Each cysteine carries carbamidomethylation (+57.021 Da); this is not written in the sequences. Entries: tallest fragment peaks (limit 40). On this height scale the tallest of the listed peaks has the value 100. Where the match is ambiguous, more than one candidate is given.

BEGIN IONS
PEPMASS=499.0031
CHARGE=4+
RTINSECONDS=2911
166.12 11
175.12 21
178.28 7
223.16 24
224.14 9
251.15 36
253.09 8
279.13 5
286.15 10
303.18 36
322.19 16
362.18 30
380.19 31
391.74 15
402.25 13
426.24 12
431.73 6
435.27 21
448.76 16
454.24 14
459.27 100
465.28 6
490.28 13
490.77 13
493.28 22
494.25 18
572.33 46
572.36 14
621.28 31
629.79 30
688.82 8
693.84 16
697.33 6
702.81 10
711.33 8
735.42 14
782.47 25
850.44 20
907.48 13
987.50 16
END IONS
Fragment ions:
ion	m/z
y1	175.12
a2	223.16
b2	251.15
HD internal	253.09
y2-NH3	286.15
y2	303.18
b3-H2O	362.18
b3	380.19
y3	402.25
y4	459.27
a4	465.28
b4	493.28
y8(2+)	494.25
y5	572.36
b11-NH3(2+)	621.28
b11(2+)	629.79
y12(2+)	693.84
b12-NH3(2+)	702.81
b12(2+)	711.33
y6	735.42
y7	850.44
y8	987.50
Peptide matches:
- HIEINGDNLHDYLGVQR - 0.99
Formula: C86H133N27O28
Calculated mass: 1991.9813 Da
Precursor error: +1.0 ppm
Share of listed intensity explained: 67%
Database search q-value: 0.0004
Protein's organism: Escherichia coli
Precursor neutral mass: 1991.983 Da

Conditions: In terms of species, the sample is from Escherichia coli. The sample: run type: fraction series; strain: K12; material: affinity pull-down eluate from cell lysate; genotype: SPA-tagged nusG; treatment: anti-FLAG pull-down, bait NusG; extract: sulfo-SDA crosslinked tryptic peptides, peptide size exclusion fraction; fraction: SEC fraction 10. The peptides result from digestion with trypsin. Spectra from Orbitrap Fusion Lumos.